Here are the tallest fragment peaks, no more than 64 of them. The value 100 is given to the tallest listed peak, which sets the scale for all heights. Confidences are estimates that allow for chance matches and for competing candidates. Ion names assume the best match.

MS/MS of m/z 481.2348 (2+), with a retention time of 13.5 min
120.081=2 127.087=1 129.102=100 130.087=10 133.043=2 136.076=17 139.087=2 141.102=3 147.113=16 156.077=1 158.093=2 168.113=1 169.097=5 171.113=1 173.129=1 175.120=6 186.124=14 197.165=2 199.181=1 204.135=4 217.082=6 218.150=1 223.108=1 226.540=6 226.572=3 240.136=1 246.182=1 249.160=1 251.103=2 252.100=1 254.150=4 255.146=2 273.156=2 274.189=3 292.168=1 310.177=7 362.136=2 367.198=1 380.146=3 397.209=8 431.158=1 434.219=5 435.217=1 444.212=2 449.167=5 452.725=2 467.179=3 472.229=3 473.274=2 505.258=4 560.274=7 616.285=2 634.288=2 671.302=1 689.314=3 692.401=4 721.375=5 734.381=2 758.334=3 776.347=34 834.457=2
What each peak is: 147.113 [y1], 310.177 [y2], 397.209 [y3], 560.274 [y4], 689.314 [y5], 776.347 [y6], 452.725 [y7 2+], 186.124 [b2], 273.156 [b3], 129.102 [y1-H2O], 130.087 [y1-NH3], 292.168 [y2-H2O], 671.302 [y5-H2O], 758.334 [y6-H2O], 444.212 [y7-NH3 2+], 168.113 [b2-H2O], 169.097 [b2-NH3], 255.146 [b3-H2O], 634.288 [b6-H2O], 472.229 [p-H2O 2+], 217.082 [internal SE], 223.108 [internal YS-CO], 251.103 [internal YS], 362.136 [internal SEY-H2O], 380.146 [internal SEY], 467.179 [internal SEYS], 136.076 [Imm-Y]
Leading candidate: GKSEYSYK
Confidence: 99%
Could also be: -
Elemental formula: C43H64N10O15 | Calculated monoisotopic mass: 960.4553 Da | Error: -0.2 ppm | Observed mass: 960.455 Da

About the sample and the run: The origin of the sample is Fervidobacterium changbaicum. Bead-beating protein extraction, short SDS-PAGE migration, single band excision, cysteine alkylation, trypsin digestion; Exploris 480 data-dependent acquisition, label-free spectral counting. Sample details: strain: CBS-1; genome: CP026721. The enzyme used for digestion was trypsin. Mass spectrometer: Orbitrap Exploris 480.